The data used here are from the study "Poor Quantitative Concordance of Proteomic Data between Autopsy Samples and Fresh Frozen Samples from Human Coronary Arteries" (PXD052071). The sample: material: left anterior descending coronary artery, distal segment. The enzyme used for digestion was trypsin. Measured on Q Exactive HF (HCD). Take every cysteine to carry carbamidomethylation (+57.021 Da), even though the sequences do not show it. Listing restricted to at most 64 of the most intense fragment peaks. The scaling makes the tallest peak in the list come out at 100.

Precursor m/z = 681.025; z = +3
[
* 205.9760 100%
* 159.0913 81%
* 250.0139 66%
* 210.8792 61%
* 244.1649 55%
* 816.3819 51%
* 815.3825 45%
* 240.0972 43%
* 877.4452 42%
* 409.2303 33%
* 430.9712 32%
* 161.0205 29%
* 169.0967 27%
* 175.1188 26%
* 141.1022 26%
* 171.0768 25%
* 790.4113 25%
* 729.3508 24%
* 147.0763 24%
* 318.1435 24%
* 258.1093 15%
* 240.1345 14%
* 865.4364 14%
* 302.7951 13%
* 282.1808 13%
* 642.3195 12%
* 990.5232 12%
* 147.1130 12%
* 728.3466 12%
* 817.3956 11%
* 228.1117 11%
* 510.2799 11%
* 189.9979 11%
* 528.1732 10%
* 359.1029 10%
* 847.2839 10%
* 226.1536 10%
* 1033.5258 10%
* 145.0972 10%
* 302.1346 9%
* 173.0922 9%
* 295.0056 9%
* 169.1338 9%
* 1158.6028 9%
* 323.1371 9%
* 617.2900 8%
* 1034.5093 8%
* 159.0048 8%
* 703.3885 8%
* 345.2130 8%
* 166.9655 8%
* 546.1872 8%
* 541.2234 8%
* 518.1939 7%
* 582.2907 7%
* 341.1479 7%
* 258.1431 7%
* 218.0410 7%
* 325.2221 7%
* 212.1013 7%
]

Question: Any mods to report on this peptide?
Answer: No, none to report.

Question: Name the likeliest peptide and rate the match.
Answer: EQTAEKPVPALSSTAWTPK
Match probability: 99%

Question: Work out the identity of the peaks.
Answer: 147.1130 y1, 244.1649 y2, 345.2130 y3, 703.3885 y6, 790.4113 y7, 877.4452 y8, 990.5232 y9, 1158.6028 y11, 258.1093 b2, 226.1536 y2-H2O, 240.0972 b2-H2O, 341.1479 b3-H2O, 541.2234 b5-H2O, 865.4364 b8-H2O, 1033.5258 b10-H2O, 1034.5093 b10-NH3, 282.1808 PAL internal, 302.1346 TAE internal, 325.2221 KPV internal, 159.0913 imm(W)

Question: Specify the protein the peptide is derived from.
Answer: Versican core protein (VCAN, P13611), residues 1039 to 1057.

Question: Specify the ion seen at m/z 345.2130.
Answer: m/z 345.2130 = y3; the last 3 residues (TPK), charge 1+.

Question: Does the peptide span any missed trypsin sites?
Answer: Missed sites: 0.

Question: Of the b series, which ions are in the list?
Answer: b2.